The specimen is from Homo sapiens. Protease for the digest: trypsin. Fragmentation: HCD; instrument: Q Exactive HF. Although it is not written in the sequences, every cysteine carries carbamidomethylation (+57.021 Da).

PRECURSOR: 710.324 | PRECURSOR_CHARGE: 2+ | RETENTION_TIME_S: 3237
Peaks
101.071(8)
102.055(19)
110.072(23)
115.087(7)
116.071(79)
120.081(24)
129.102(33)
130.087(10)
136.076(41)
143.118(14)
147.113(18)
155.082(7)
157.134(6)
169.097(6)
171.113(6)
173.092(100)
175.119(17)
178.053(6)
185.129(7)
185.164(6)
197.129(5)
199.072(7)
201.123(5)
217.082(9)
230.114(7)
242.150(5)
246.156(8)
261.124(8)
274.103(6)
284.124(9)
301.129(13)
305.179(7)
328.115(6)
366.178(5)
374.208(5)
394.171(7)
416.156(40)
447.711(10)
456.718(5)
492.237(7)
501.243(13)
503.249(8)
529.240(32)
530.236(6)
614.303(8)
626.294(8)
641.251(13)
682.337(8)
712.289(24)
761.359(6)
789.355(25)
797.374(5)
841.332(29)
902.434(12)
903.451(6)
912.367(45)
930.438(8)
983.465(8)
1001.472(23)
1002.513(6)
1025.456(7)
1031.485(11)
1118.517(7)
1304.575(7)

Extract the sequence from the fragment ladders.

The precursor has m/z 710.324 and charge 2+, which gives a neutral mass of 1418.633 Da.

b series read N-terminus first; origin at a proton (1.007):
b2 301.129: +300.122 = possibly H + Y, or N + W (order not shown)
b3 416.156: +115.027 = D
b4 529.240: +113.084 = L/I
b5 626.294: +97.054 = P
b6 789.355: +163.061 = Y
b7 902.434: +113.079 = L/I
b8 1031.485: +129.051 = E
b9 1118.517: +87.032 = S
b11 1304.575: +186.058 = possibly A + D, or E + G (order not shown)
Mass difference, last b ion to MH+ minus H2O: 97.06 = P

These steps get as far as <300.122>DLPYLES<186.058>P, leaving the gaps open. I and L are not distinguished.

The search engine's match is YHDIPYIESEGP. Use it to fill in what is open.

Gap 300.122 -> YH (300.122)
Gap 186.058 -> EG (186.064)
The peptide's calculated mass is 1418.635 Da.

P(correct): 99%
Annotation:
173.092  y2+
116.071  y1+
136.076  imm(Y)
416.156  b3+
529.240  b4+
789.355  b6+
110.072  imm(H)
102.055  imm(E)
301.129  b2+
501.243  a4+
902.434  b7+
1031.485  b8+
284.124  y3-H2O+
217.082  internal ES
503.249  internal PYIE
261.124  internal PY
626.294  b5+
199.072  internal ES-H2O
1118.517  b9+
1304.575  b11+
155.082  y2-H2O+
274.103  internal SEG
761.359  a6+
374.208  internal IPY
366.178  internal HDI